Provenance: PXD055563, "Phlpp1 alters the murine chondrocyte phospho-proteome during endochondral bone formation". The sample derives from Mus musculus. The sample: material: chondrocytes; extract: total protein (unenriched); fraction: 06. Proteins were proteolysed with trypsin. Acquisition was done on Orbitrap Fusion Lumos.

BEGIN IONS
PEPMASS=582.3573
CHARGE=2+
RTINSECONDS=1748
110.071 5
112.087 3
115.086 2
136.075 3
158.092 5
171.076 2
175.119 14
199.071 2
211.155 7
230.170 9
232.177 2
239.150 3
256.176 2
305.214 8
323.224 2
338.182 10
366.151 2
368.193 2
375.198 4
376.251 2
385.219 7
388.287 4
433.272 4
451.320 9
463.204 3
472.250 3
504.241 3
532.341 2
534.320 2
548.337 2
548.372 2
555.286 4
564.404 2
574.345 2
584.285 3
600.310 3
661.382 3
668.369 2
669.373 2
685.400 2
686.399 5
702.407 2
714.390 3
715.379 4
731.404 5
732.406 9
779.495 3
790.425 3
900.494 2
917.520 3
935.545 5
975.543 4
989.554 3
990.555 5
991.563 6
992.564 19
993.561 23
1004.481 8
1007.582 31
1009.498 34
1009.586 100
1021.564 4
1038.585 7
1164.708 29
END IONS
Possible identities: {"RVESQLK[TMTpro]": "65%"}
Annotated peaks:
- imm R-NH3, 112.087
- b2-NH3, 239.150
- b2, 256.176
- whole tag, 305.214
- b3-NH3, 368.193
- b3, 385.219
- y1, 451.320
- b4, 472.250
- y2, 564.404
- b5, 600.310
- y4, 779.495